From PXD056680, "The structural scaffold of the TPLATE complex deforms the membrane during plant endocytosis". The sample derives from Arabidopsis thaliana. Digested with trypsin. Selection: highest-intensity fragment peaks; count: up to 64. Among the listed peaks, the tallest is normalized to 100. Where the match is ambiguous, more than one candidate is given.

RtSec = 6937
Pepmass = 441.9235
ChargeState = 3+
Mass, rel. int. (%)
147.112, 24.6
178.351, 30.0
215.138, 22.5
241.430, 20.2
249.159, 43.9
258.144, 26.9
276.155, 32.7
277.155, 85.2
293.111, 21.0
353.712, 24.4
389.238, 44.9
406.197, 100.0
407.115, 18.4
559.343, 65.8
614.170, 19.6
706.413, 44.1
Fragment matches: 406.197 -> b(3), 277.155 -> b(2), 559.343 -> y(5), 389.238 -> y(3), 706.413 -> y(6), 249.159 -> a(2), 276.155 -> y(2), 258.144 -> y(2)-18, 147.112 -> y(1), 353.712 -> y(6)^2+, 293.111 -> internal-YE
Peptide call: LYEIVFGILEK
Chance of being right: 99%
Calculated mass: 1322.7486 Da; Error: +0.1 ppm; Matched intensity: 82%; Bonds covered: 7 of 10; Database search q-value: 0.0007; Observed mass: 1322.749 Da; Order not shown by the fragments: L1-Y2, I4-V5, G7-I8